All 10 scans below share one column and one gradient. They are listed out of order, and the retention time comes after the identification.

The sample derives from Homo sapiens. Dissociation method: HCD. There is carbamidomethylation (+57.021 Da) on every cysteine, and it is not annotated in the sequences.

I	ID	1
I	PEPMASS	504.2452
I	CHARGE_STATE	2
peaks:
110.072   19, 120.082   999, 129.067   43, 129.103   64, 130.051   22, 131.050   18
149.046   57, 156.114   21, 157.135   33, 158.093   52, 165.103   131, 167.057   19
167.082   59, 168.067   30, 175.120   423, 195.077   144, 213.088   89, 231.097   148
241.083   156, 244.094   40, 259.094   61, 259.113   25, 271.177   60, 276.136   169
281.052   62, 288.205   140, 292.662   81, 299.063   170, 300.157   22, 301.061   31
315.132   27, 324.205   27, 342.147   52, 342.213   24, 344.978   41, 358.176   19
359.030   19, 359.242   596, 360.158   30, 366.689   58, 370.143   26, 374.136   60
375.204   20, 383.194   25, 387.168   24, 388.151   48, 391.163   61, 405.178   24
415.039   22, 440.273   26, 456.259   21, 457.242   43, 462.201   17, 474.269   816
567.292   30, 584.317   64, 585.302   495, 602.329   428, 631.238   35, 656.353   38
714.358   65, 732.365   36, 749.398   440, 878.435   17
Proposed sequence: EEFQDAIR [0.99]
Ions assigned: imm. F at 120.08; y1-17 at 158.09; y1 at 175.12; a2 at 231.10; b2-18 at 241.08; QD internal at 244.09; b2 at 259.09; y2-17 at 271.18; FQ internal at 276.14; y2 at 288.21; y5-18^2+ at 292.66; DAI internal at 300.16; QDA internal at 315.13; y3-17 at 342.21; y3 at 359.24; y6-17^2+ at 366.69; y6^2+ at 375.20; EFQ-18 internal at 387.17; b3-18 at 388.15; FQD internal at 391.16; EFQ internal at 405.18; y4-18 at 456.26; y4-17 at 457.24; FQDA internal at 462.20; y4 at 474.27; y5-18 at 584.32; y5-17 at 585.30; y5 at 602.33; b5-18 at 631.24; y6-17 at 732.37; y6 at 749.40; y7 at 878.44
Retention time: 32.7 min

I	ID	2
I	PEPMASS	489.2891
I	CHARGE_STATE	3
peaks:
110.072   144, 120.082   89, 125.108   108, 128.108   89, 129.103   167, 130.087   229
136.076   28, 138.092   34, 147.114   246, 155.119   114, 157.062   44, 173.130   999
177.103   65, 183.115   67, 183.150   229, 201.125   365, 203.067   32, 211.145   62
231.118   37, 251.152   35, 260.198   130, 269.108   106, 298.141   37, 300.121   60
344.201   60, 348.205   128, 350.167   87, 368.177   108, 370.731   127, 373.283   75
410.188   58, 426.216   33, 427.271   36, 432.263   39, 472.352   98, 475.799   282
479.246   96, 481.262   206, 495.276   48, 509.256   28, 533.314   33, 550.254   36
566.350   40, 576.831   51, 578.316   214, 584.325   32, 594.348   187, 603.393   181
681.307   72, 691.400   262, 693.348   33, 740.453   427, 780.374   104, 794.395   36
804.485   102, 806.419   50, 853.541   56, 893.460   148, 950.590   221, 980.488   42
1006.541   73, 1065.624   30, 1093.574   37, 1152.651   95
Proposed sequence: LSISDPIHMVLIK [0.99]
Ions assigned: imm. H at 110.07; y1-18 at 129.10; y1-17 at 130.09; y1 at 147.11; a2 at 173.13; b2-18 at 183.12; PI-28 internal at 183.15; b2 at 201.13; SD internal at 203.07; PI internal at 211.15; MV internal at 231.12; IH internal at 251.15; y2 at 260.20; HM internal at 269.11; SDP internal at 300.12; MVL internal at 344.20; PIH internal at 348.21; HMV internal at 368.18; y6^2+ at 370.73; y3 at 373.28; y7^2+ at 427.27; y4 at 472.35; y8^2+ at 475.80; PIHM internal at 479.25; IHMV internal at 481.26; y9^2+ at 533.31; y10^2+ at 576.83; PIHMV internal at 578.32; y5 at 603.39; PIHMVL internal at 691.40; y6 at 740.45; y7 at 853.54; y8 at 950.59; y9 at 1065.62; b10 at 1093.57; y10 at 1152.65
Retention time: 53.4 min

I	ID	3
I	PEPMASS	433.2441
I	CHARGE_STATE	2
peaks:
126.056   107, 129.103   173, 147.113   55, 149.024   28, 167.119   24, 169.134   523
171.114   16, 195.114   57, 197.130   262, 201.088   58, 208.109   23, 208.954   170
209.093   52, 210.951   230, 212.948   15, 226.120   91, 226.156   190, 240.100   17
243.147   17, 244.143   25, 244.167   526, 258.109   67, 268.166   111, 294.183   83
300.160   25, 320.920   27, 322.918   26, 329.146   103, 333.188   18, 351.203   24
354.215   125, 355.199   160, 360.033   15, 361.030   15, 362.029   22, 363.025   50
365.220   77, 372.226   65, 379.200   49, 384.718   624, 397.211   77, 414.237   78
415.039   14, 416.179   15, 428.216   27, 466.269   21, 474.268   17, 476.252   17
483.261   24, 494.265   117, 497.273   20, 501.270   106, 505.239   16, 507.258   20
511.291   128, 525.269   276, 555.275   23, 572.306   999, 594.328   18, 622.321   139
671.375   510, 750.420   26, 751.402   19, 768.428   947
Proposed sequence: PPVAEQPK [0.99]
Ions assigned: y1-18 at 129.10; y1 at 147.11; a2 at 167.12; PV-28 internal at 169.13; VA internal at 171.11; b2 at 195.11; PV internal at 197.13; AE internal at 201.09; QP internal at 226.12; y2-18 at 226.16; EQ-18 internal at 240.10; y2 at 244.17; EQ internal at 258.11; PVA internal at 268.17; b3 at 294.18; AEQ internal at 329.15; y3-18 at 354.22; y3-17 at 355.20; b4 at 365.22; y3 at 372.23; y7^2+ at 384.72; PVAE internal at 397.21; VAEQ internal at 428.22; a5 at 466.27; b5-18 at 476.25; y4-18 at 483.26; b5 at 494.27; y4 at 501.27; PVAEQ internal at 525.27; y5-17 at 555.28; y5 at 572.31; a6 at 594.33; b6 at 622.32; y6 at 671.38; y7-18 at 750.42; y7-17 at 751.40; y7 at 768.43
Retention time: 20.4 min

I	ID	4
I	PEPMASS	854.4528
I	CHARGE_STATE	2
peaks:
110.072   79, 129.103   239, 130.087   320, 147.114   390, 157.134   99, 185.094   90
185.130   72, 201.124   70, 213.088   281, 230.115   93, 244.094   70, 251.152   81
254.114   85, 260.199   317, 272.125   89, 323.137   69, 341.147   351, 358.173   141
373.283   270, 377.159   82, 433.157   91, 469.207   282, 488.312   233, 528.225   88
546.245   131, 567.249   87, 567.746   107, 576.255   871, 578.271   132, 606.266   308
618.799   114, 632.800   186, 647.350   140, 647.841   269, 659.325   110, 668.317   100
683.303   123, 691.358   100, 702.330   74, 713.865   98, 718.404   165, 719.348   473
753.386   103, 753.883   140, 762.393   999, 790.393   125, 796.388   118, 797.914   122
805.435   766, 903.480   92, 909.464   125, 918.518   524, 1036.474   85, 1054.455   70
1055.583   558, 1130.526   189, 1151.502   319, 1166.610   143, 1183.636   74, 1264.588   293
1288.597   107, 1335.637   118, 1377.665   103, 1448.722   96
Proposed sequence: LAPDQQHLSTEDLIK [0.99]
Ions assigned: imm. H at 110.07; y1-18 at 129.10; y1-17 at 130.09; y1 at 147.11; a2 at 157.13; PD-28 internal at 185.09; b2 at 185.13; LS internal at 201.12; PD internal at 213.09; DQ internal at 244.09; HL internal at 251.15; y2 at 260.20; PDQ internal at 341.15; y3 at 373.28; STED internal at 433.16; PDQQ internal at 469.21; y4 at 488.31; PDQQH internal at 606.27; y11-18^2+ at 647.35; y11-17^2+ at 647.84; b12^2+ at 668.32; y12^2+ at 713.87; y6 at 718.40; PDQQHL internal at 719.35; y13-18^2+ at 753.39; y13-17^2+ at 753.88; y13^2+ at 762.39; b7 at 790.39; y14^2+ at 797.91; y7 at 805.44; b8 at 903.48; y8 at 918.52; y9 at 1055.58; y10-17 at 1166.61; y10 at 1183.64; b12 at 1335.64; b13 at 1448.72
Retention time: 38.2 min

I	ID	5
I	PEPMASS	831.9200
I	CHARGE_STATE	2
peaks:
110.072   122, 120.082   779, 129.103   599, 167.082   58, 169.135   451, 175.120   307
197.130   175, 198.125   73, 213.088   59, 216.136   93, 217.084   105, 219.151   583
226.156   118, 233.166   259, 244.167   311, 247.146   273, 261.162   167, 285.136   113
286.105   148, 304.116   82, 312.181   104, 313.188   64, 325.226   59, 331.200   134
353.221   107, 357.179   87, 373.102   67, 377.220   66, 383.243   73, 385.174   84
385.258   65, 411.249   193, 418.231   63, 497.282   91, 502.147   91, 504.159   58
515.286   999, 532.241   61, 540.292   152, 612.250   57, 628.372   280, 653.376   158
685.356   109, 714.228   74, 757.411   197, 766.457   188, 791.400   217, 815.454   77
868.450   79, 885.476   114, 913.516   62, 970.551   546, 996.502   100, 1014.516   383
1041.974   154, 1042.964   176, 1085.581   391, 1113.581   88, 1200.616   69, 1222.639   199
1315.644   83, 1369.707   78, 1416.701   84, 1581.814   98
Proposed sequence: FVTDSVEQELPSSPK [0.99]
Ions assigned: imm. F at 120.08; y1-18 at 129.10; TD internal at 217.08; a2 at 219.15; y2-18 at 226.16; y2 at 244.17; b2 at 247.15; TDS-18 internal at 286.11; TDS internal at 304.12; y3-18 at 313.19; y3 at 331.20; VEQ internal at 357.18; y4 at 418.23; y5-18 at 497.28; y5 at 515.29; b5-18 at 532.24; y6 at 628.37; y7 at 757.41; y8-17 at 868.45; y8 at 885.48; y9-18 at 996.50; y9 at 1014.52; y10 at 1113.58; y11 at 1200.62; y12 at 1315.64; y13 at 1416.70
Retention time: 48.6 min

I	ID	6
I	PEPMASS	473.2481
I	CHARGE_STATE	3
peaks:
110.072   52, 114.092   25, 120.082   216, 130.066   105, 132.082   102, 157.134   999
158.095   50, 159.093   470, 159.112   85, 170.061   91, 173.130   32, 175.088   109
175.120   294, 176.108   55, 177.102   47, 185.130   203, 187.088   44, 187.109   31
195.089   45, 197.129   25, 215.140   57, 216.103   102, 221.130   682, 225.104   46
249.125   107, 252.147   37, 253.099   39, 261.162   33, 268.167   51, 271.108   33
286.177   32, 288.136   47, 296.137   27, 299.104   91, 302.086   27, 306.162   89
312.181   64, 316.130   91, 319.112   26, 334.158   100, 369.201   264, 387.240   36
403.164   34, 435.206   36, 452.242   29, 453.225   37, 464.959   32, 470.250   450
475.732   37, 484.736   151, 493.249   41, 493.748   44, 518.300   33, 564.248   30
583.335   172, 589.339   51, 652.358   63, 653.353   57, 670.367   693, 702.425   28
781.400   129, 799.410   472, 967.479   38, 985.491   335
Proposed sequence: AITFWESLTGHR [0.99]
Ions assigned: imm. H at 110.07; imm. F at 120.08; a2 at 157.13; y1-17 at 158.10; imm. W at 159.09; y1 at 175.12; b2 at 185.13; GH internal at 195.09; IT-18 internal at 197.13; IT internal at 215.14; TF-28 internal at 221.13; TF internal at 249.13; b3-18 at 268.17; b3 at 286.18; WE-28 internal at 288.14; TGH internal at 296.14; FW-28 internal at 306.16; y2 at 312.18; WE internal at 316.13; FW internal at 334.16; y3 at 369.20; WES internal at 403.16; TFW internal at 435.21; y4-18 at 452.24; y4-17 at 453.23; y4 at 470.25; y8-17^2+ at 484.74; y8^2+ at 493.25; y8^2+ iso1 at 493.75; TFWE internal at 564.25; y5 at 583.34; y6-18 at 652.36; y6 at 670.37; y7-18 at 781.40; y7 at 799.41; y8-18 at 967.48; y8 at 985.49
Retention time: 52.3 min

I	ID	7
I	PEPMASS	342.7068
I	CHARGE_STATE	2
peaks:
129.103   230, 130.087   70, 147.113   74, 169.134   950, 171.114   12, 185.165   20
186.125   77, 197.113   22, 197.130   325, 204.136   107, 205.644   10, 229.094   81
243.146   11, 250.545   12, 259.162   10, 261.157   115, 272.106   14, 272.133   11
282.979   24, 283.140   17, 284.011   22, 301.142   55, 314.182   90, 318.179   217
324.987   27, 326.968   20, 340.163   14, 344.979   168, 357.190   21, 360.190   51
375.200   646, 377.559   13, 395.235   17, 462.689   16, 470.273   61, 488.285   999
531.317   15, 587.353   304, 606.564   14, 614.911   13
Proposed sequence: PVIGGGGK [0.99]
Ions assigned: y1-18 at 129.10; y1-17 at 130.09; y1 at 147.11; a2 at 169.13; IG internal at 171.11; y2-18 at 186.13; b2 at 197.13; y2 at 204.14; GGGG internal at 229.09; y3-18 at 243.15; y3 at 261.16; y4 at 318.18; y5 at 375.20; y6 at 488.29; y7 at 587.35
Retention time: 22.3 min

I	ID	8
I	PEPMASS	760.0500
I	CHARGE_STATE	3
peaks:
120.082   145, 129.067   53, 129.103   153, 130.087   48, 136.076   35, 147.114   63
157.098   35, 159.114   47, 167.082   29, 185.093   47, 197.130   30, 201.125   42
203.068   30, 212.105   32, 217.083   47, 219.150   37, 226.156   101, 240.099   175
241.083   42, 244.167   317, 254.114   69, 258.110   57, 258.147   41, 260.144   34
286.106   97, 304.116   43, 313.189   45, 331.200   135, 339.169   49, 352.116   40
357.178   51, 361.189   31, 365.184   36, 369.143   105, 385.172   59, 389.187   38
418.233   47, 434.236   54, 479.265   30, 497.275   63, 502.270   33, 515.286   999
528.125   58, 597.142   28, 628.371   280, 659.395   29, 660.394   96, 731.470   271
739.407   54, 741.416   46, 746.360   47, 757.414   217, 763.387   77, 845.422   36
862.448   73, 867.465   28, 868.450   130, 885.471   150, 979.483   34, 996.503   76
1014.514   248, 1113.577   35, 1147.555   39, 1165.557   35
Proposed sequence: MKELNFVTDSVEQELPSSPK [0.99]
Ions assigned: imm. F at 120.08; y1-18 at 129.10; y1-17 at 130.09; y1 at 147.11; y3-18^2+ at 157.10; PS-18 internal at 167.08; PS internal at 185.09; VT internal at 201.13; DS internal at 203.07; TD internal at 217.08; y2-18 at 226.16; EQ-18 internal at 240.10; y2 at 244.17; EQ internal at 258.11; y5^2+ at 258.15; b2 at 260.14; TDS-18 internal at 286.11; TDS internal at 304.12; y3-18 at 313.19; y3 at 331.20; ELN-18 internal at 339.17; ELN internal at 357.18; a3 at 361.19; b3 at 389.19; y4 at 418.23; y8-18^2+ at 434.24; y5-18 at 497.28; b4 at 502.27; y5 at 515.29; y6 at 628.37; y7-18 at 739.41; b6-17 at 746.36; y7 at 757.41; b6 at 763.39; b7-17 at 845.42; b7 at 862.45; y8-18 at 867.47; y8-17 at 868.45; y8 at 885.47; y9-18 at 996.50; y9 at 1014.51; y10 at 1113.58; b10-18 at 1147.56; b10 at 1165.56
Retention time: 49.1 min

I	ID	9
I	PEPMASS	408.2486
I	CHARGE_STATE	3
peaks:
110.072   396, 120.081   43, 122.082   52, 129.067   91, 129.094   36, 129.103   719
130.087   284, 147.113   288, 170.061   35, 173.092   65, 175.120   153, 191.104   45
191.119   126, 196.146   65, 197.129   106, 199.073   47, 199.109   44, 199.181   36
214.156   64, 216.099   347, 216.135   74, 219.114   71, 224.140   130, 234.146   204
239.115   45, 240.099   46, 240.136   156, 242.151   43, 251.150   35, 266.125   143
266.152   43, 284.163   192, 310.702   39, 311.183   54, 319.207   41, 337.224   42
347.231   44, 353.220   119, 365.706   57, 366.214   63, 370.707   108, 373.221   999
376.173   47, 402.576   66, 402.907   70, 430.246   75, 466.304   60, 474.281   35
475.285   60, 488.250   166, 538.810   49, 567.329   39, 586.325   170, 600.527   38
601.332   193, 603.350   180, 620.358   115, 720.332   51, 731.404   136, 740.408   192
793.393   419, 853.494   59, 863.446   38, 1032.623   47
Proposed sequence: KQLIHQQLSK [0.99]
Ions assigned: imm. H at 110.07; y1-18 at 129.10; y1-17 at 130.09; y1 at 147.11; y2-18 at 216.14; y2 at 234.15; b2-17 at 240.14; b5^2+ at 310.70; y3 at 347.23; b3-17 at 353.22; b6-17^2+ at 366.21; y6^2+ at 370.71; prec-17^3+ at 402.58; prec-17^3+ iso1 at 402.91; b7-17^2+ at 430.25; b4-17 at 466.30; y4 at 475.29; b9^2+ at 538.81; y5-17 at 586.33; y5 at 603.35; y6 at 740.41; y7 at 853.49
Retention time: 22.6 min

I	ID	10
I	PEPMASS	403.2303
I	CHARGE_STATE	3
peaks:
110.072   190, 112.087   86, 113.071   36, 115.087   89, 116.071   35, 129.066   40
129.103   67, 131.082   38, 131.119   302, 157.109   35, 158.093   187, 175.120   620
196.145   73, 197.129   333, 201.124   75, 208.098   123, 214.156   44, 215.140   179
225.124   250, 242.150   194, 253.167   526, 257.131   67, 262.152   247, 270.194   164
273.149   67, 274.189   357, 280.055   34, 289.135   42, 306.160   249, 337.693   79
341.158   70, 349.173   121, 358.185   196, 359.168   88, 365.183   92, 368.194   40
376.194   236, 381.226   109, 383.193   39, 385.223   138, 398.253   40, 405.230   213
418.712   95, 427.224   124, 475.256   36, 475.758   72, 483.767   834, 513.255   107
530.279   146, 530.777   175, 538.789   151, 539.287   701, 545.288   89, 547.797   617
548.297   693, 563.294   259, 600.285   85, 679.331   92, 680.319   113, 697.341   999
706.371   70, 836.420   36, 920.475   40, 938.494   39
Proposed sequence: LQIRPSHNSR [0.99]
Ions assigned: imm. H at 110.07; imm. R-17 at 112.09; y1-18 at 157.11; y1-17 at 158.09; y1 at 175.12; a2 at 214.16; b2-17 at 225.12; b2 at 242.15; y4^2+ at 257.13; y2 at 262.15; IR internal at 270.19; y6^2+ at 349.17; y3-18 at 358.19; y3-17 at 359.17; y3 at 376.19; QIR internal at 398.25; y7-17^2+ at 418.71; y7^2+ at 427.22; y8-17^2+ at 475.26; y8^2+ at 483.77; y4 at 513.26; y9-18^2+ at 538.79; y9-17^2+ at 539.29; y9^2+ at 547.80; y9^2+ iso1 at 548.30; y5 at 600.29; y6-18 at 679.33; y6-17 at 680.32; y6 at 697.34; y7-17 at 836.42
Retention time: 28.7 min